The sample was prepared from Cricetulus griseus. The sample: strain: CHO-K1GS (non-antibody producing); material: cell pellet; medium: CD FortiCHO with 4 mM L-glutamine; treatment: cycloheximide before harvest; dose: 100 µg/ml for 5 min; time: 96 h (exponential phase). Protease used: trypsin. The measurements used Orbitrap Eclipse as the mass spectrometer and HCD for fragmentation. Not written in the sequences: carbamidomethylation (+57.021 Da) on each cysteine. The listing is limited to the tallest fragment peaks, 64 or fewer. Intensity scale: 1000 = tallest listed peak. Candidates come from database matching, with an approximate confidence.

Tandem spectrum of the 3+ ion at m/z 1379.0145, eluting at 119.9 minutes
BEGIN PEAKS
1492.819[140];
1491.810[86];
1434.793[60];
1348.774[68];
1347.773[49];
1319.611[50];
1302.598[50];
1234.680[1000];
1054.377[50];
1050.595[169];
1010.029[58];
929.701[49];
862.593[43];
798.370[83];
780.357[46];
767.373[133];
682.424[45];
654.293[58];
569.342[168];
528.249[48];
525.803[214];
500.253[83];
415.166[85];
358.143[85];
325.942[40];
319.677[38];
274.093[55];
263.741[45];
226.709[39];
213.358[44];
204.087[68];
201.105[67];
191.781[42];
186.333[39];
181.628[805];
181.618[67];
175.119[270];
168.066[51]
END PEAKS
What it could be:
1) TEVTGYFPEGTWYNLQMVPMEGLGSLPSPPSSLPSPLR | probable, 90%
Modifications: none | Mass error: +2.4 ppm | Backbone bonds with an ion: 10 of 37 | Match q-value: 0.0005 | Precursor neutral mass: 4134.022 Da
Ion assignments:
* 1234.680 = y12
* 175.119 = y1
* 525.803 = y10 2+
* 1050.595 = y10
* 569.342 = y5
* 1492.819 = y15 iso1
* 1491.810 = y15
* 415.166 = int(PMEG)
* 358.143 = int(PME)
* 798.370 = b7
* 1348.774 = y13 iso1
* 1434.793 = y14
* 1010.029 = y20 2+
* 1347.773 = y13
* 528.249 = int(PMEGL)
* 780.357 = b7-H2O
* 682.424 = y6